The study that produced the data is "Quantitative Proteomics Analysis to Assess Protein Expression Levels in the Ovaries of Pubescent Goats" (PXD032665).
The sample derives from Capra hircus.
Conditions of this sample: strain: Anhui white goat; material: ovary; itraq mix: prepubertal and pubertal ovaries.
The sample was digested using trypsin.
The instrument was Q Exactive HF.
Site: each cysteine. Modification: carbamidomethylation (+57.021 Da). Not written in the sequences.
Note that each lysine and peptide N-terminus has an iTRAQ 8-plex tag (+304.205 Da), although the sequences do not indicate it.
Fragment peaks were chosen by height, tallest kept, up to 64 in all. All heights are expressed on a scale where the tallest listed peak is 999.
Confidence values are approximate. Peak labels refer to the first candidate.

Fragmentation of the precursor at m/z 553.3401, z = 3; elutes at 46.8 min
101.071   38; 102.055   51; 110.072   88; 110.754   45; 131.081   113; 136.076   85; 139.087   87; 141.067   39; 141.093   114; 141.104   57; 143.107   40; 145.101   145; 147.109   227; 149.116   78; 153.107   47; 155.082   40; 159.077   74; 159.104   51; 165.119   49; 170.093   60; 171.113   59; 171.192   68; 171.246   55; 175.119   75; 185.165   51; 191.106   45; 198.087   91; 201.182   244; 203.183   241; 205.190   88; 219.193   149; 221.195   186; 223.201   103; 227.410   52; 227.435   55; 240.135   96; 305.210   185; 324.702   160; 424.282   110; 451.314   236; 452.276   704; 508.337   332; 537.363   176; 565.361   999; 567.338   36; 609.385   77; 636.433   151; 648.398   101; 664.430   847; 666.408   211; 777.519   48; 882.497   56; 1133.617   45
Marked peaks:
451.314	y1
508.337	y2
609.385	y3
666.408	y4
452.276	b1
565.361	b2
664.430	b3
777.519	b4
648.398	y4-H2O
324.702	y4-H2O++
424.282	a1
537.363	a2
636.433	a3
131.081	internal-SA-CO
141.067	internal-SA-H2O
159.077	internal-SA
171.113	internal-IG
305.210	tag ion
Sequence: FLVIGSAGTGK
Confidence in the match: firm
Competing matches: none in contention
Calculated monoisotopic mass: 1657.0024 Da
Precursor mass error: -2.4 ppm